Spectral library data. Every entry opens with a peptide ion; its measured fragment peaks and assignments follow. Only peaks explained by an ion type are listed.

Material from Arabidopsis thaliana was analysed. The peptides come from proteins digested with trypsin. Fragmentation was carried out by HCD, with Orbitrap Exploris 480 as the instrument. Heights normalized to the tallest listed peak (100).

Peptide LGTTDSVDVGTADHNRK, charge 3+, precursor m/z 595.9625
129.10 13 y1-H2O
130.09 8 y1-NH3
141.07 7 int GT-H2O
143.12 22 a2
157.10 9 int VG
159.08 15 int GT
159.11 8 int SV-CO
171.11 41 b2
175.11 15 int TT-CO
185.09 18 int TT-H2O
187.11 14 int SV
203.10 11 int TT
217.08 12 int TD
254.15 8 b3-H2O
272.16 13 b3
277.66 11 y4^2+
284.12 8 int DSV-H2O
302.14 16 int DSV
304.11 9 int TDS
355.20 7 b4-H2O
417.16 13 int DSVD
417.26 13 y3
449.73 20 y8^2+
499.26 45 y9^2+
554.32 55 y4
556.78 35 y10^2+
590.29 7 p-NH3^3+
606.31 25 y11^2+
640.82 10 y12-H2O^2+
649.83 52 y12^2+
669.35 22 y5
698.34 8 y13-H2O^2+
698.83 14 y13-NH3^2+
707.34 63 y13^2+
740.38 20 y6
748.86 16 y14-H2O^2+
757.86 41 y14^2+
808.39 17 y15^2+
827.90 20 y16-H2O^2+
828.40 26 y16-H2O^2+ M+1
836.90 46 y16^2+
841.43 18 y7
880.44 8 y8-H2O
898.45 100 y8
997.52 31 y9
1094.54 8 y10-H2O
1112.55 50 y10
1211.62 8 y11
Reliability: 0.99

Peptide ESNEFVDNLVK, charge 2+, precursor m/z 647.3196
120.08 16 F immonium
129.10 21 y1-H2O
130.09 22 y1-NH3
147.11 42 y1
189.09 18 a2
199.07 26 b2-H2O
202.08 11 int SN
216.10 11 int NE-CO
217.08 13 b2
226.08 14 int NE-H2O
228.14 8 int NL
230.08 12 int DN
244.09 32 int NE
246.18 26 y2
286.16 8 y5-NH3^2+
313.12 49 b3-H2O
329.15 13 int VDN
331.12 12 b3
343.16 23 int DNL
359.27 11 y3
391.16 8 int NEF
442.16 35 b4-H2O
442.23 21 int VDNL
460.17 7 b4
473.31 28 y4
588.34 74 y5
589.23 7 b5-H2O
687.41 100 y6
834.47 97 y7
945.51 11 y8-H2O
963.52 27 y8
1077.56 18 y9
Reliability: 0.99

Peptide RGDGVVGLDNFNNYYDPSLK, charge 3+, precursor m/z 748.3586
120.08 71 F immonium
129.10 81 y1-H2O
136.08 100 Y immonium
147.11 31 y1
260.20 20 y2
444.28 84 y4
584.32 25 b6
641.34 39 b7
722.38 29 y6
754.42 23 b8
869.45 36 b9
983.48 31 b10
999.48 19 y8
1096.50 20 y9-NH3
1113.54 28 y9
Reliability: 0.90

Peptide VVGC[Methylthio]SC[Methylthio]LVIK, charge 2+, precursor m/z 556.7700
129.10 17 y1-H2O
130.09 13 y1-NH3
147.11 26 y1
171.15 100 a2
199.15 22 b2
260.20 11 y2
359.27 9 y3
708.38 6 y6
857.38 6 y7
914.40 68 y8
1013.46 12 y9
Reliability: 0.99